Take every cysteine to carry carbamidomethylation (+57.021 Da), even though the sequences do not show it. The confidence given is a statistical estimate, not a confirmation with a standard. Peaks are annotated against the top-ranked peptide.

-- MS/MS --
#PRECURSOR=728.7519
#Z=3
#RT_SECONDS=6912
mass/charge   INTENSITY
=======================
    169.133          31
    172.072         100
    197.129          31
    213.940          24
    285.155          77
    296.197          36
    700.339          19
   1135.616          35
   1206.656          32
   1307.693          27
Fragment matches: 1135.616 (y9), 1206.656 (y10 +A), 1307.693 (y11 +T), 172.072 (b2 +GN), 285.155 (b3 +I), 169.133 (internal PV-CO), 197.129 (internal PV), 296.197 (internal PVV)
Ranked matches:
#1 GNIAPVVLLTAFSQKELVER (0.90)
Chemical formula: C99H166N26O29; Calculated monoisotopic mass: 2183.2314 Da; Mass error: +1.1 ppm; Explained intensity: 90%; Backbone bonds with an ion: 5 of 19; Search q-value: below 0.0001; Source protein: Response regulator (NMQ05_09030, A0ACD4BCA7); Residues: 86-105

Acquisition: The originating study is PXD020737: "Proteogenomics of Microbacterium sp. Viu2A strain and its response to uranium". Sample species: Microbacterium sp. Experimental condition: strain: Viu2A. The digestion used trypsin. Mass spectrometer: Q Exactive HF.